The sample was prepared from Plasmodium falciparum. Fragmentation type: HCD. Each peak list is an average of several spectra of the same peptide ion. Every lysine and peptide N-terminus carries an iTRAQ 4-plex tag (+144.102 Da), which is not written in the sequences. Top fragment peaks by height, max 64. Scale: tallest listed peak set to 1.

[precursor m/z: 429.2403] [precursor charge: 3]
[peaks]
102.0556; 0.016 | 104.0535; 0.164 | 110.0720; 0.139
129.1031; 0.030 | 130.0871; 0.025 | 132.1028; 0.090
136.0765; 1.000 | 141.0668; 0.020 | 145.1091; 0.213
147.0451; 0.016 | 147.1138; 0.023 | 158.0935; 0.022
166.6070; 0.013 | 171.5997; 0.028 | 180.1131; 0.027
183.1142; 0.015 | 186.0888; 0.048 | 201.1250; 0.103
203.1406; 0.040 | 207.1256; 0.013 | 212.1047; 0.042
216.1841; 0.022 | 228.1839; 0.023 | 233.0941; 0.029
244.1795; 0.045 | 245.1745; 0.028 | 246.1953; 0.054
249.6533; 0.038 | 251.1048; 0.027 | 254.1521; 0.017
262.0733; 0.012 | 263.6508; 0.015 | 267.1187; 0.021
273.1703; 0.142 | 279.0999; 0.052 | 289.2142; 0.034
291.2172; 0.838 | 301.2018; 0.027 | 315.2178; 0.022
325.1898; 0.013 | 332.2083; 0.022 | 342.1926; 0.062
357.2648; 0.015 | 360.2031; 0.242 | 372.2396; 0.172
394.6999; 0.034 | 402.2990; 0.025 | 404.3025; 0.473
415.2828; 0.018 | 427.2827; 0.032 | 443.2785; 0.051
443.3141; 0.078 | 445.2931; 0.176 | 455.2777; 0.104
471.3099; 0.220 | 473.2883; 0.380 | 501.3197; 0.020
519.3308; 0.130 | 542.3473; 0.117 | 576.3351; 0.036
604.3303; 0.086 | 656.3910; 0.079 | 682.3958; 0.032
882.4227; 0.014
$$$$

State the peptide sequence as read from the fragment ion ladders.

The precursor, m/z 429.2403 with charge state 3+, has neutral mass 1284.699 Da.

y-ion series, C-terminus onward, starting at 19.018 (water plus a proton):
y1 291.2172: +272.1994 = K(+144.10)
y2 404.3025: +113.0853 = L/I
y3 519.3308: +115.0283 = D
y4 682.3958: +163.0650 = Y
MH+ - last y ion: 603.31 = a stretch of undetermined residues

b ions in order from the N-terminus, measured from a proton (1.007):
b1 273.1703: +272.1630 = Q with the terminal +144.10
b2 360.2031: +87.0328 = S
b3 473.2883: +113.0852 = L/I
b4 604.3303: +131.0420 = M
b6 882.4227: +278.0924 = a gap that fits D + Y, or F + M, or M + M(+15.99) (order open)
Mass difference, last b ion to MH+ minus H2O: 385.27 = a gap that fits K(+144.10) + L/I (order open)

Result: QSLMYDIK, 1284.699 Da (calculated). The ladders do not distinguish L from I.

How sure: high
Annotation: 291.2172 = y1+ | 404.3025 = y2+ | 519.3308 = y3+ | 682.3958 = y4+ | 273.1703 = b1+ | 360.2031 = b2+ | 473.2883 = b3+ | 604.3303 = b4+ | 882.4227 = b6+ | 501.3197 = y3-H2O+ | 342.1926 = b2-H2O+ | 455.2777 = b3-H2O+ | 245.1745 = a1+ | 332.2083 = a2+ | 445.2931 = a3+ | 576.3351 = a4+ | 183.1142 = internal-SL-H2O | 201.1250 = internal-SL | 251.1048 = internal-YD-CO | 279.0999 = internal-YD | 104.0535 = immonium M | 136.0765 = immonium Y | 145.1091 = whole tag